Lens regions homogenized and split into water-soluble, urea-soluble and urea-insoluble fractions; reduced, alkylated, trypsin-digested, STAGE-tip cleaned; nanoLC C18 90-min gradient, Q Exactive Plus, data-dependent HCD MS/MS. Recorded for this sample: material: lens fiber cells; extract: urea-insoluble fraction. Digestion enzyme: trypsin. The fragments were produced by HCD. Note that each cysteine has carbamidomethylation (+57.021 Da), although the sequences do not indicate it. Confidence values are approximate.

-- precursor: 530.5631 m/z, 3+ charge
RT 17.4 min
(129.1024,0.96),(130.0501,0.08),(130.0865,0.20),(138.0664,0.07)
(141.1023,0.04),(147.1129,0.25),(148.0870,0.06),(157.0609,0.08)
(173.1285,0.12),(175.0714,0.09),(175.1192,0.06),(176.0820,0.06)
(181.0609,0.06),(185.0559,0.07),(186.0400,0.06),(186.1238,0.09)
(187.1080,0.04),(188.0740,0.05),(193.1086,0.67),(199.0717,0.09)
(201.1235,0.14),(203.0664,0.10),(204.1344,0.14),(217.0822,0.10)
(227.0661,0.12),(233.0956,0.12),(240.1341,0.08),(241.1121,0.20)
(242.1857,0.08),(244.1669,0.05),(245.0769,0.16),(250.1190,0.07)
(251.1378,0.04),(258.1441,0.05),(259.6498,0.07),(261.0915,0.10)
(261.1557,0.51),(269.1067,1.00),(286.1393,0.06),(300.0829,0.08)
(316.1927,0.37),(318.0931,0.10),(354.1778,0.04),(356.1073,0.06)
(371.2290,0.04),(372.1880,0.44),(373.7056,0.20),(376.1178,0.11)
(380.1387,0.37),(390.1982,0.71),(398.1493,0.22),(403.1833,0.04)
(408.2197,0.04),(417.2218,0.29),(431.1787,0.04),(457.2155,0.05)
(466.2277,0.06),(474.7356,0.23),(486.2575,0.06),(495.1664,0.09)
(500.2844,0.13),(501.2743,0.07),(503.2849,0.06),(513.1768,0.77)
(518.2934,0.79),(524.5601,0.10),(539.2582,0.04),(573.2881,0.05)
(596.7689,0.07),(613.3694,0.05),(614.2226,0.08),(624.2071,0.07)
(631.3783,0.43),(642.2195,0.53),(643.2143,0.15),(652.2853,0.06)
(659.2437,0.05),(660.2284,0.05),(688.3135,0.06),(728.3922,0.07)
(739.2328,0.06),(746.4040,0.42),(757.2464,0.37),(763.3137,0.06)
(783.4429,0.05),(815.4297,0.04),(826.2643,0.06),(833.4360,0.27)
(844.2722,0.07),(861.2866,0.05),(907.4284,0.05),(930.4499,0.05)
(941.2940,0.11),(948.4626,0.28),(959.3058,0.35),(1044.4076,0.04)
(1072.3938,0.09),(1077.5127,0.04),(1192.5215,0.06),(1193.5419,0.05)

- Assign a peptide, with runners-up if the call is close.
  HMEDEDSDLKEGGK [confident]

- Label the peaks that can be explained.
  147.1129,y1
204.1344,y2
261.1557,y3
390.1982,y4
518.2934,y5
259.6498,y5^2
631.3783,y6
316.1927,y6^2
746.4040,y7
373.7056,y7^2
833.4360,y8
417.2218,y8^2
948.4626,y9
474.7356,y9^2
1077.5127,y10
539.2582,y10^2
596.7689,y11^2
269.1067,b2
398.1493,b3
513.1768,b4
642.2195,b5
757.2464,b6
844.2722,b7
959.3058,b8
1072.3938,b9
129.1024,y1-H2O
130.0865,y1-NH3
186.1238,y2-H2O
187.1080,y2-NH3
372.1880,y4-H2O
500.2844,y5-H2O
251.1378,y5-NH3^2
613.3694,y6-H2O
728.3922,y7-H2O
815.4297,y8-H2O
408.2197,y8-H2O^2
930.4499,y9-H2O
652.2853,y12-H2O^2
380.1387,b3-H2O
495.1664,b4-H2O
624.2071,b5-H2O
739.2328,b6-H2O
826.2643,b7-H2O
941.2940,b8-H2O
241.1121,a2
614.2226,a5
524.5601,prec-H2O^3
175.0714,internal DS-CO
185.0559,internal DS-H2O
203.0664,internal DS
217.0822,internal ED-CO
227.0661,internal ED-H2O
233.0956,internal ME-CO
240.1341,internal KE-H2O
242.1857,internal LK
245.0769,internal ED
258.1441,internal KE
261.0915,internal ME
300.0829,internal DSD-H2O
318.0931,internal DSD
371.2290,internal LKE
376.1178,internal MED
431.1787,internal DSDL
486.2575,internal DLKE

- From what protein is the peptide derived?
  Ceramide kinase (CERK, Q8TCT0), residues 464 to 477.

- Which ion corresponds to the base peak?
  m/z 269.1067 represents b2, namely the first 2 residues (HM), charge 1+.